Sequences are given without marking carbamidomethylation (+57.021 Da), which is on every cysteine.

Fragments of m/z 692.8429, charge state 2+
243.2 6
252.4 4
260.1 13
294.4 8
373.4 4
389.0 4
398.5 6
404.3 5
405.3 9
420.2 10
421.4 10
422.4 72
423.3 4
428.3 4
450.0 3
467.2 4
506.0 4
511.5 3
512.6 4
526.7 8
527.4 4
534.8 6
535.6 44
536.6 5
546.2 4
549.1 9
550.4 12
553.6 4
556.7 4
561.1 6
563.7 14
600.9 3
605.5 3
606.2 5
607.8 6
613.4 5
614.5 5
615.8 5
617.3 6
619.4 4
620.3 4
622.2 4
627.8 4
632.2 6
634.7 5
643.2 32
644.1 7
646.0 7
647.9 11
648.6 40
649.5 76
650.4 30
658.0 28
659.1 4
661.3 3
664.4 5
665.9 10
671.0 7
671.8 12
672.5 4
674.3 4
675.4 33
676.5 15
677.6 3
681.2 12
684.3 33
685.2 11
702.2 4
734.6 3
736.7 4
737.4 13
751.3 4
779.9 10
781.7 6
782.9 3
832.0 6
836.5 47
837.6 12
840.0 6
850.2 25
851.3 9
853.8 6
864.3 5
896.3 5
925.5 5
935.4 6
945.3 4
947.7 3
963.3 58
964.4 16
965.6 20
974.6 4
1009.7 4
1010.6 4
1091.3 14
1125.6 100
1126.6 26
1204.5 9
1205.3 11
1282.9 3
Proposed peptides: {"VCCEGMLIQLR[+6.0201]": "99%"}
Mods: a heavy SILAC label on R11 | Monoisotopic mass: 1383.6768 Da | Mass error: -4.0 ppm | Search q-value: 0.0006 | Protein: PAT complex subunit CCDC47 (Ccdc47, Q9D024) | Neutral mass: 1383.671 Da | Order taken from the database: none
Peaks accounted for: 294.4 = y2+; 422.4 = y3+; 535.6 = y4+; 648.6 = y5+; 836.5 = y7+; 965.6 = y8+; 1125.6 = y9+; 563.7 = y9++; 643.2 = y10++; 260.1 = b2+; 420.2 = b3+; 549.1 = b4+; 606.2 = b5+; 737.4 = b6+; 850.2 = b7+; 963.3 = b8+; 1091.3 = b9+; 1204.5 = b10+; 404.3 = y3-H2O+; 405.3 = y3-NH3+; 684.3 = precursor-H2O++; 423.3 = y3+ iso1; 536.6 = y4+ iso1; 837.6 = y7+ iso1; 851.3 = b7+ iso1; 964.4 = b8+ iso1; 1126.6 = y9+ iso1

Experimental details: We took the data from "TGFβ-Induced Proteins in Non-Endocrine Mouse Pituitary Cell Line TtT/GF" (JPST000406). The sample is from Mus musculus. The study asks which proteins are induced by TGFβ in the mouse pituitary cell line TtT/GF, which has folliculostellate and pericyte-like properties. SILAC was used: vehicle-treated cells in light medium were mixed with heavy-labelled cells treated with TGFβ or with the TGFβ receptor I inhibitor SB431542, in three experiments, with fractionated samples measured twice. Conditions of this sample: strain: TtT/GF; material: cultured cells; silac mix: vehicle (light) and TGFβ (heavy); fraction: fraction 12. Proteins were cut into peptides with trypsin. Tandem mass spectra were obtained on LTQ Orbitrap. Low-resolution MS/MS; allow 0.5 m/z on fragment masses.